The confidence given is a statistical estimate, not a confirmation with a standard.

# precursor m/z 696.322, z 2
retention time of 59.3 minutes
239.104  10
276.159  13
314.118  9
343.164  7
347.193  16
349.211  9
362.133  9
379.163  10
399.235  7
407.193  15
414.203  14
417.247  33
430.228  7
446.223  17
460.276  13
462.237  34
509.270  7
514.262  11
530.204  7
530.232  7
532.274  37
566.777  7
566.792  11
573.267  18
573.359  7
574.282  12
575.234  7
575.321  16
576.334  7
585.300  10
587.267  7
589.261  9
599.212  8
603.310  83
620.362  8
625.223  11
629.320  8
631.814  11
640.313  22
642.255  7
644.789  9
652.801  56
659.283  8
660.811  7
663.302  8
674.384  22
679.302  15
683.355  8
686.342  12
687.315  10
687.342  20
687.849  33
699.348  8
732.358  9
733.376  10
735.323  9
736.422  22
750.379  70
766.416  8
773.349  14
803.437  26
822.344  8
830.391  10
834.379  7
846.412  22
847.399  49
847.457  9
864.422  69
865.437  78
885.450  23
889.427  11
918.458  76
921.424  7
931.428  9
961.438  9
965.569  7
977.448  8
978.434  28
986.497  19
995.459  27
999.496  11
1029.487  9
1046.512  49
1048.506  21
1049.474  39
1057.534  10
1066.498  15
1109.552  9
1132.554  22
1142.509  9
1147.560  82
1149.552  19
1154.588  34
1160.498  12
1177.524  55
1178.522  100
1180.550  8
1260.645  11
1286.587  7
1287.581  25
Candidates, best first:
  NVEAMN(-nh3)FADIER, probability 30%
Precursor neutral mass: 1390.629 Da
Annotated peaks:
m/z 1178.52: y10
m/z 603.31: y5
m/z 750.38: y6
m/z 847.40: y7
m/z 1049.47: y9
m/z 532.27: y4
m/z 417.25: y3
m/z 978.43: y8
m/z 414.20: b4
m/z 1160.50: y10-18
m/z 625.22: b6-17
m/z 514.26: y4-18
m/z 687.32: precursor-18^2
m/z 585.30: y5-18
m/z 732.36: y6-18
m/z 642.26: b6
m/z 343.16: b3
m/z 399.24: y3-18

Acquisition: Organism: Homo sapiens. Conditions of this sample: material: cerebral cortex; clinical group: chronic traumatic encephalopathy; extract: sarkosyl-insoluble fraction. Protein digestion was performed with trypsin. Instrument: timsTOF Pro.